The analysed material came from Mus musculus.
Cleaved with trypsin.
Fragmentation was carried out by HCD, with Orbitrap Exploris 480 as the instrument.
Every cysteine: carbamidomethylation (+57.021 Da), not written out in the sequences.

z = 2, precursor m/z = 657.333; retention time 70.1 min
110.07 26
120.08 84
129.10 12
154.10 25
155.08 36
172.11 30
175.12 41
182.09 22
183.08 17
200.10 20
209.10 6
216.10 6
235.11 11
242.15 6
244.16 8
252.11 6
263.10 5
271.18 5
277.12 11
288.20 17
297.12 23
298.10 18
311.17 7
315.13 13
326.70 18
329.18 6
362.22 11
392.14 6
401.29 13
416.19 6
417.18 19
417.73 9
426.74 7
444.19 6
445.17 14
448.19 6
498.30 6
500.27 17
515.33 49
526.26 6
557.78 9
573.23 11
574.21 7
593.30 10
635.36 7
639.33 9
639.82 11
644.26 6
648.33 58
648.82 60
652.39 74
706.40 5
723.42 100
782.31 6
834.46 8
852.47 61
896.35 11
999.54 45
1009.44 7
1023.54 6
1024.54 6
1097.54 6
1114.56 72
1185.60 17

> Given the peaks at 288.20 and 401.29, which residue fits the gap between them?
Observed difference: 113.09. Matching residue: leucine or isoleucine (L/I). Residue mass: 113.08.

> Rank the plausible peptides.
QADFEAHNILR (very high, 99%)

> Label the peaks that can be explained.
y1 (175.12), y2 (288.20), y3 (401.29), y4 (515.33), y5 (652.39), y5^2 (326.70), y6 (723.42), y6^2 (362.22), y7 (852.47), y7^2 (426.74), y8 (999.54), y8^2 (500.27), y9 (1114.56), y9^2 (557.78), y10 (1185.60), y10^2 (593.30), b2 (200.10), b3 (315.13), y2-17 (271.18), y4-17 (498.30), y5-17 (635.36), y6-17 (706.40), y7-18 (834.46), y7-18^2 (417.73), y9-17 (1097.54), b2-18 (182.09), b2-17 (183.08), b3-18 (297.12), b3-17 (298.10), b4-18 (444.19), b4-17 (445.17), b5-18 (573.23), b5-17 (574.21), b6-18 (644.26), b7-17 (782.31), b8-17 (896.35), b8-18^2 (448.19), b9-17 (1009.44), a2 (172.11), p-18^2 (648.33), p-17^2 (648.82), int AH (209.10), int DF-28 (235.11), int HN (252.11), int DF (263.10), int FE (277.12), int DFE (392.14), imm(H) (110.07), imm(F) (120.08)

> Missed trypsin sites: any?
Missed sites: 0.